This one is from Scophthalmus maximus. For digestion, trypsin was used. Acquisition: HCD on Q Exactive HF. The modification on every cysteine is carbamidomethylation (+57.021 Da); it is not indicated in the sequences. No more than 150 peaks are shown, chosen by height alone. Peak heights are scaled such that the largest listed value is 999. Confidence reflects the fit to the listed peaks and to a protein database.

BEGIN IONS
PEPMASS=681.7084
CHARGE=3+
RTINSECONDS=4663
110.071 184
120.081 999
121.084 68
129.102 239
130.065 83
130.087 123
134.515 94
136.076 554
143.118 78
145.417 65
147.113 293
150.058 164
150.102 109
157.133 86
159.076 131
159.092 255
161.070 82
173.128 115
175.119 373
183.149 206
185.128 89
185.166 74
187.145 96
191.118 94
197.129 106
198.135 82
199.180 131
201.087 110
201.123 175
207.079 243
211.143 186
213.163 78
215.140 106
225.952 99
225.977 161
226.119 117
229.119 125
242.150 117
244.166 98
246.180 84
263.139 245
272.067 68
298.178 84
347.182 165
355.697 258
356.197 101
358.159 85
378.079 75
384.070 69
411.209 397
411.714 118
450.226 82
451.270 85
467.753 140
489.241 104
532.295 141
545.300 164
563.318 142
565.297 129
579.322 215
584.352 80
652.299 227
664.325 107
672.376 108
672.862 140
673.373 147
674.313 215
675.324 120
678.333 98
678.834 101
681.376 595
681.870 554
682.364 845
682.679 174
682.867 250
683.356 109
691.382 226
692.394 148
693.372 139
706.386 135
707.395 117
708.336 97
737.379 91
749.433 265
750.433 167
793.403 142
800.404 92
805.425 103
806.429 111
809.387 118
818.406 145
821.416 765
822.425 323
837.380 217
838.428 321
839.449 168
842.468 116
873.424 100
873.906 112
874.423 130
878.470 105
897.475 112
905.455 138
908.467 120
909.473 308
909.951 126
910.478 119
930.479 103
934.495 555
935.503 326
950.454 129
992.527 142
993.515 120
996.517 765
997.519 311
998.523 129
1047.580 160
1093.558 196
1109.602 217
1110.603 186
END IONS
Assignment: IPPEQQQLLSAFQSMVVK
P(correct): 90%
Backbone bonds with an ion: 11 of 17
Ion assignments: imm. F = 120.081, imm. F M+1 = 121.084, y1-H2O = 129.102, y1-NH3 = 130.087, y1 = 147.113, y3++ = 173.128, a2 = 183.149, b2 = 211.143, y2 = 246.180, y7-NH3++ = 411.209, y7-NH3++ M+1 = 411.714, y5 = 563.318, b5 = 565.297, y6-H2O = 673.373, y6 = 691.382, b7 = 821.416, b7 M+1 = 822.425, y16-NH3++ = 908.467, y8 = 909.473, y8 M+1 = 910.478, b8 = 934.495, b8 M+1 = 935.503, y9 = 996.517, y9 M+1 = 997.519, y9 M+2 = 998.523, b9 = 1047.580, y10 = 1109.602, y10 M+1 = 1110.603